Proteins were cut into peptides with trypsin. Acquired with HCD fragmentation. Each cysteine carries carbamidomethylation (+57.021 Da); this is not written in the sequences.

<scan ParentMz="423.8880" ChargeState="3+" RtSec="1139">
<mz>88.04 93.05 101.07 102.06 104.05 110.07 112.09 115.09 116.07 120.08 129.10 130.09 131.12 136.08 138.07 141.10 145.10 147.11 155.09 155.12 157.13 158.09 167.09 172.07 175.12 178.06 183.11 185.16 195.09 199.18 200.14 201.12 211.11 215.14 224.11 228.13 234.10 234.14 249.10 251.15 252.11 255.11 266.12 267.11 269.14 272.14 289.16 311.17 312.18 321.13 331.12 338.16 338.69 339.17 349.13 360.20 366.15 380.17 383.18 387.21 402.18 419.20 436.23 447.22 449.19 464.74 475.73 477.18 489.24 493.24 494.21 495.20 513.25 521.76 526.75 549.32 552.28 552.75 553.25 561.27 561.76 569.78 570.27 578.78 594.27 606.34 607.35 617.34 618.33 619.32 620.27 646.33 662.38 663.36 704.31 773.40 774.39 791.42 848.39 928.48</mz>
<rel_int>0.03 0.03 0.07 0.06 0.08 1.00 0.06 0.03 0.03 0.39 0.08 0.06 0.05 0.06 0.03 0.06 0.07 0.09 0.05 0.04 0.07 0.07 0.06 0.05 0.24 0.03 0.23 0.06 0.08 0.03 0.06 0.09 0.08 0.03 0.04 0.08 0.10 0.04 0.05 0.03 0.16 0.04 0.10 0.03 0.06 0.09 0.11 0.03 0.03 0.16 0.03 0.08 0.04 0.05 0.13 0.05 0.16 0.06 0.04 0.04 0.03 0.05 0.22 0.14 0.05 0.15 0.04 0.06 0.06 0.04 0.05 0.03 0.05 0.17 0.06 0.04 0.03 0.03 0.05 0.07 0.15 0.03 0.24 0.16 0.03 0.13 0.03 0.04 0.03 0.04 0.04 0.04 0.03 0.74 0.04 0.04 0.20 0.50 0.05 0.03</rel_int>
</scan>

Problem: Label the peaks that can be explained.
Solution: 175.12 y1, 289.16 y2, 436.23 y3, 549.32 y4, 606.34 y5, 663.36 y6, 791.42 y7, 928.48 y8, 464.74 y8^2, 521.76 y10^2, 578.78 y11^2, 228.13 b2, 158.09 y1-NH3, 272.14 y2-NH3, 419.20 y3-NH3, 646.33 y6-NH3, 774.39 y7-NH3, 513.25 y10-NH3^2, 570.27 y11-NH3^2, 211.11 b2-NH3, 704.31 b8-NH3, 200.14 a2, 167.09 internal GH-CO, 172.07 internal NG, 195.09 internal GH, 252.11 internal GGH, 266.12 internal HQ, 366.15 internal NGGH, 380.17 internal GGHQ, 101.07 Imm-Q, 110.07 Imm-H, 112.09 Imm-R-NH3, 120.08 Imm-F

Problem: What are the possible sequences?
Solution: LNGGHQGGLFNR (almost certain, 99%)

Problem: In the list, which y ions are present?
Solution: y1, y2, y3, y4, y5, y6, y7, y8, y10 and y11.